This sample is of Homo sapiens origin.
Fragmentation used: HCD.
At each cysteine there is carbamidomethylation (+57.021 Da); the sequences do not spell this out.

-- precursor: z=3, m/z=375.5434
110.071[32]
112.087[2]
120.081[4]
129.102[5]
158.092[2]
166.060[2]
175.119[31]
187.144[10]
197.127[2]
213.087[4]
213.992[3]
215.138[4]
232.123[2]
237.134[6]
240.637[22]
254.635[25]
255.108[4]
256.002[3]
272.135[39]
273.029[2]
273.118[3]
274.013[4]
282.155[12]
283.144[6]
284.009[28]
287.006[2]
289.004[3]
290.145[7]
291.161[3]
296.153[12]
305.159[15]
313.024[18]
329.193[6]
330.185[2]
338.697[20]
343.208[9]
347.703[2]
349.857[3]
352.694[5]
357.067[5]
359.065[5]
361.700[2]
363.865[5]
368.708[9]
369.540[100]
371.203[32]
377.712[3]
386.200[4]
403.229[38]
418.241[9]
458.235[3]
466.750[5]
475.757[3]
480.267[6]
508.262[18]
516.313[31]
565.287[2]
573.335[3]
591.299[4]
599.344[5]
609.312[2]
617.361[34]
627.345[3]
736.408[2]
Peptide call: RDVHTLLDR [0.99]
Modifications: none
Elemental formula: C47H81N17O15
Theoretical neutral mass: 1123.6098 Da
Share of listed intensity explained: 74%
Bond coverage: 7 of 8
From protein: Exosome complex component RRP41 (EXOSC4, Q9NPD3)
Neutral mass: 1123.608 Da
Peak identities: parent-H2O+++ (369.540), b2 (272.135), y3 (403.229), y5 (617.361), b3 (371.203), H immonium (110.071), y1 (175.119), y4 (516.313), b4++ (254.635), b4 (508.262), b5++ (305.159), b5-H2O++ (296.153), TL-CO internal (187.144), a3 (343.208), y6-H2O++ (368.708), b7++ (418.241), y2 (290.145), a4 (480.267), VH internal (237.134), b8-H2O++ (466.750), y5-H2O (599.344), b6-H2O++ (352.694), y3-NH3 (386.200), b5-H2O (591.299), b2-NH3 (255.108), TL internal (215.138), y6++ (377.712), b8++ (475.757), y2-NH3 (273.118), y1-NH3 (158.092), b5 (609.312), b6++ (361.700), TL-H2O internal (197.127), R-NH3 immonium (112.087), y6-H2O (736.408)